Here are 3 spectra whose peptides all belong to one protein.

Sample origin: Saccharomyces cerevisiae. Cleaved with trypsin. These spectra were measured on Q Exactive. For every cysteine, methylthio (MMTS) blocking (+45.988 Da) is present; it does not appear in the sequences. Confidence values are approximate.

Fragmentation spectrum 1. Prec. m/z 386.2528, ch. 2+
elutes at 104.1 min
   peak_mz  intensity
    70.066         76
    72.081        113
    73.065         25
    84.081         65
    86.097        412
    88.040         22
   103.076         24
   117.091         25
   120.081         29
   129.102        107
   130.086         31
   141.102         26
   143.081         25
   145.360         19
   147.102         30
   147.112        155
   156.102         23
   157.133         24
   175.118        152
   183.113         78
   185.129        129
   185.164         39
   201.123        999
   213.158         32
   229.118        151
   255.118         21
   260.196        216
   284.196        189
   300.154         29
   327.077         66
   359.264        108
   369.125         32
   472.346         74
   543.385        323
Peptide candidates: {"DLALVLK": "99%"}
Fragment matches: 72.081 = imm(V) | 84.081 = imm(K-NH3) | 86.097 = imm(L/I) | 88.040 = a1 | 129.102 = y1-H2O | 130.086 = y1-NH3 | 147.112 = y1 | 157.133 = internal LA-CO | 185.129 = internal LA | 185.164 = internal LV-CO | 201.123 = a2 | 213.158 = internal LV | 229.118 = b2 | 260.196 = y2 | 284.196 = internal ALV | 300.154 = b3 | 359.264 = y3 | 472.346 = y4 | 543.385 = y5

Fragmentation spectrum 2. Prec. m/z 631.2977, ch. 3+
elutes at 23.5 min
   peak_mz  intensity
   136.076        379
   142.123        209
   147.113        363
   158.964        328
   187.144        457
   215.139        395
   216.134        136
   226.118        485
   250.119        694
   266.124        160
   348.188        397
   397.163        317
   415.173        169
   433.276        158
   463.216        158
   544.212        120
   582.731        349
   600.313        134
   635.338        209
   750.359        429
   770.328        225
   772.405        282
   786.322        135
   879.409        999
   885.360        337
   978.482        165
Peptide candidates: {"NYHEQNKVEDSDASKK": "99%"}
Fragment matches: 136.076 = imm(Y) | 147.113 = y1 | 216.134 = internal SK | 250.119 = a2 | 397.163 = b3-H2O | 415.173 = b3 | 433.276 = y4 | 544.212 = b4 | 635.338 = y6 | 750.359 = y7 | 786.322 = b6 | 879.409 = y8 | 978.482 = y9

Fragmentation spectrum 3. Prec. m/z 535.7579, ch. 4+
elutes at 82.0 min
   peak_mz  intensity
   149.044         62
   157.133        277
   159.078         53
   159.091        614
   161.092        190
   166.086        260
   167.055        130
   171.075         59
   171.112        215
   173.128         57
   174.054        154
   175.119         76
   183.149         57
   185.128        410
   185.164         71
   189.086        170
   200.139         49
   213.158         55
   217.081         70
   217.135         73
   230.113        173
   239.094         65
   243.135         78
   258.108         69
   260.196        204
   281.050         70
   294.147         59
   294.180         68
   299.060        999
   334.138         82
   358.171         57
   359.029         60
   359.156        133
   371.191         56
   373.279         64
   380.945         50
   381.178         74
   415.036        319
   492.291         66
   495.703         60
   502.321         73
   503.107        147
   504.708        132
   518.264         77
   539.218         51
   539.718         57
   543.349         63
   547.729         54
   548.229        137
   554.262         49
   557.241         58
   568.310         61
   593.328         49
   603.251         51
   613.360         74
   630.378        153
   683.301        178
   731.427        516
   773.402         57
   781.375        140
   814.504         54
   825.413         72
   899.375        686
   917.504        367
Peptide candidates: {"TSSAHHEGSNSQWTQELLK": "99%"}
Fragment matches: 159.091 = imm(W) | 161.092 = a2 | 171.075 = b2-H2O | 189.086 = b2 | 258.108 = b3-H2O | 260.196 = y2 | 359.156 = internal TQE | 371.191 = internal QEL | 373.279 = y3 | 495.703 = b10-H2O^2 | 502.321 = y4 | 504.708 = b10^2 | 539.218 = b11-H2O^2 | 539.718 = b11-H2O^2 13C | 548.229 = b11^2 | 603.251 = b12-H2O^2 | 630.378 = y5 | 731.427 = y6 | 917.504 = y7

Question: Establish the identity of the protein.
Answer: Cullin-8 (RTT101, P47050).

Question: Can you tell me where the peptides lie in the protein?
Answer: NYHEQNKVEDSDASKK (629-644), DLALVLK (705-711), TSSAHHEGSNSQWTQELLK (765-783).

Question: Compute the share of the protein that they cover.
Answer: Coverage by residue: 42 of 842 (5%).